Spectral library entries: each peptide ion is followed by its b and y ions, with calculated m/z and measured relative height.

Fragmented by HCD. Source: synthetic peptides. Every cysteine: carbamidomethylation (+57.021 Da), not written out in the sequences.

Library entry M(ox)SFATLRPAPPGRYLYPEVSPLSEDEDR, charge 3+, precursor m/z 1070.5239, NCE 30
<peaks>
175.119	1.000 "y1"
419.188	0.666 "y3"
1194.079	0.583 "y21++"
290.146	0.435 "y2"
1372.623	0.418 "y12"
1047.459	0.212 "y9"
534.215	0.207 "y4"
1146.527	0.192 "y10"
960.427	0.191 "y8"
1032.522	0.153 "b18++"
1110.034	0.141 "y19++"
1535.686	0.140 "y13"
1061.508	0.127 "y18++"
235.075	0.116 "b2"
1518.226	0.115 "b27++"
823.413	0.107 "b7"
686.815	0.099 "y12++"
1328.672	0.082 "y23++"
1242.630	0.080 "b12"
1125.572	0.072 "b20++"
1811.833	0.065 "y15"
382.143	0.057 "b3"
</peaks>

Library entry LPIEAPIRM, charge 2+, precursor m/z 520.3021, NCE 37
<peaks>
716.376	1.000 "y6"
829.460	0.569 "y7"
587.333	0.422 "y5"
211.144	0.319 "b2"
516.296	0.249 "y4"
926.513	0.174 "y8"
463.760	0.100 "y8++"
150.058	0.054 "y1"
306.159	0.017 "y2"
453.271	0.016 "b4"
</peaks>

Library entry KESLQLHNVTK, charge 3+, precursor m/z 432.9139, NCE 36
<peaks>
248.160	1.000 "y2"
147.113	0.944 "y1"
598.331	0.905 "y5"
461.272	0.860 "y4"
711.415	0.533 "y6"
475.756	0.410 "b8++"
699.404	0.311 "b6"
458.261	0.281 "b4"
299.669	0.273 "y5++"
418.735	0.247 "b7++"
347.229	0.239 "y3"
258.145	0.218 "b2"
839.473	0.194 "y7"
586.320	0.165 "b5"
345.177	0.137 "b3"
836.462	0.060 "b7"
952.557	0.059 "y8"
476.782	0.052 "y8++"
420.240	0.034 "y7++"
</peaks>

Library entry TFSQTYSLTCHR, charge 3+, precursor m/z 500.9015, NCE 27
<peaks>
626.791	1.000 "y10++"
773.372	0.278 "y6"
573.256	0.257 "y4"
249.123	0.237 "b2"
1037.483	0.197 "y8"
519.245	0.189 "y8++"
936.436	0.155 "y7"
686.340	0.121 "y5"
700.325	0.111 "y11++"
472.209	0.109 "y3"
583.275	0.067 "y9++"
175.119	0.055 "y1"
468.721	0.051 "y7++"
387.190	0.049 "y6++"
312.178	0.044 "y2"
287.132	0.038 "y4++"
565.262	0.027 "b5"
336.155	0.021 "b3"
343.674	0.020 "y5++"
464.214	0.011 "b4"
236.608	0.009 "y3++"
815.357	0.007 "b7"
728.325	0.007 "b6"
156.593	0.004 "y2++"
1165.542	0.004 "y9"
</peaks>

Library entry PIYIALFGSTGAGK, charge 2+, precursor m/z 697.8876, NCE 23
<peaks>
211.144	1.000 "b2"
374.207	0.818 "b3"
908.484	0.747 "y10"
724.362	0.734 "y8"
577.294	0.731 "y7"
558.329	0.662 "b5"
1184.631	0.583 "y12"
837.446	0.578 "y9"
487.292	0.461 "b4"
671.413	0.415 "b6"
1021.568	0.296 "y11"
818.481	0.268 "b7"
520.273	0.176 "y6"
204.134	0.171 "y2"
147.113	0.107 "y1"
875.503	0.093 "b8"
332.193	0.087 "y4"
592.819	0.081 "y12++"
275.171	0.073 "y3"
433.241	0.066 "y5"
649.361	0.056 "y13++"
419.227	0.032 "y9++"
</peaks>